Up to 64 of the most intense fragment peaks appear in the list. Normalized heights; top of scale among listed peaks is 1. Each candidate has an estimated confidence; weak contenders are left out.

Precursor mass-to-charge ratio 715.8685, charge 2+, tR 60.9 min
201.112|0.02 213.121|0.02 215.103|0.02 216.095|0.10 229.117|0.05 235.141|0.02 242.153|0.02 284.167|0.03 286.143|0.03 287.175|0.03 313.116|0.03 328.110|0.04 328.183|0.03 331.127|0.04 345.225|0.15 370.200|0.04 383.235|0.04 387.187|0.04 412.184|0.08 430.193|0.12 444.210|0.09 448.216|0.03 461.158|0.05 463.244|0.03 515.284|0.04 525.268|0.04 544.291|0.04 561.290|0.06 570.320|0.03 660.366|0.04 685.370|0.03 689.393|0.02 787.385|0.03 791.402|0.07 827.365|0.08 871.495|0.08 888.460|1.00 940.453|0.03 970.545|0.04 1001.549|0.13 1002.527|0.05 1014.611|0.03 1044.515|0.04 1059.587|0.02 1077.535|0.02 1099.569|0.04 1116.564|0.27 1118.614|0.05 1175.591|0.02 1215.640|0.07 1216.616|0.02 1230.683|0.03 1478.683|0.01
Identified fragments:
internal VD: 215.103
b3: 216.095
internal DL: 229.117
y3: 345.225
internal TDGI: 387.187
b5-H2O: 412.184
b5: 430.193
b6-H2O: 525.268
y5: 561.290
y6: 660.366
y7: 791.402
y8: 888.460
y9: 1001.549
y10: 1116.564
y11: 1215.640
Shortlist:
  SGAVDLPMVTDGIR - very strong
Mods: none; Molecular formula: C60H103N17O21S; Mass error: -0.7 ppm; Stretches of unproven order: S1-A3, T10-D11, G12-R14

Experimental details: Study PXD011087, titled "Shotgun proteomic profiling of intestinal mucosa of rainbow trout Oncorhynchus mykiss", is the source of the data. Origin (species): Oncorhynchus mykiss. The sample: material: posterior intestinal mucosa; treatment: mock exposure (sterile tryptic soya broth); time: 3 days post exposure; extract: FASP tryptic digest. For digestion, trypsin was used. The peptides were measured on TripleTOF 5600.